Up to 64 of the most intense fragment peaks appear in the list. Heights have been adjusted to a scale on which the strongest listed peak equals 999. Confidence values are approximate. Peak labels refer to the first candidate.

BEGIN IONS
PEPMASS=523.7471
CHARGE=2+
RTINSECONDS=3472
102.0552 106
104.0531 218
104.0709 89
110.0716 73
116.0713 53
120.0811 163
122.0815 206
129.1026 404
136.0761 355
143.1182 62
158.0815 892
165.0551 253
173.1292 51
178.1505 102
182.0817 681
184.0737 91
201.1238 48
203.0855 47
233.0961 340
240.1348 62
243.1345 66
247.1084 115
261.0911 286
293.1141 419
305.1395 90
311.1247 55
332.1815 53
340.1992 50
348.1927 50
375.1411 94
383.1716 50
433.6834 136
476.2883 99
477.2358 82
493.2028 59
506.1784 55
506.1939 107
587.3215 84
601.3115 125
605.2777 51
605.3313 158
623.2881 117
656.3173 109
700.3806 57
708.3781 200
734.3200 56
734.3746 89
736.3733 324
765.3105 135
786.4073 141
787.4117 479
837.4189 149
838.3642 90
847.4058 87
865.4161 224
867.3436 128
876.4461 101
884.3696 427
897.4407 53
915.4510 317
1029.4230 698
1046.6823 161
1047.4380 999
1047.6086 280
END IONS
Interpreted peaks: 182.08 = y1; 311.12 = y2; 786.41 = y6; 915.45 = y7; 261.09 = b2; 623.29 = b5; 736.37 = b6; 865.42 = b7; 293.11 = y2-H2O; 897.44 = y7-H2O; 605.28 = b5-H2O; 847.41 = b7-H2O; 233.10 = a2; 708.38 = a6; 837.42 = a7; 348.19 = int. SFL; 476.29 = int. KSFL; 477.24 = int. SFLE; 102.06 = Imm-E; 104.05 = Imm-M; 120.08 = Imm-F; 136.08 = Imm-Y
Sequence: MEKSFLEY
Posterior probability: 99%
Chemical formula: C48H71N9O15S; Precursor error: +0.6 ppm; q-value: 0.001; Organism: Homo sapiens; Measured neutral mass: 1045.480 Da; Residues the ladder does not order: K3-F5

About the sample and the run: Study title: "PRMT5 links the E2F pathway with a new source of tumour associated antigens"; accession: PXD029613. The origin of the sample is Homo sapiens. Recorded for this sample: strain: HCT116; material: colon cancer cells. No protease was used to prepare these peptides. Measured on Orbitrap Fusion Lumos.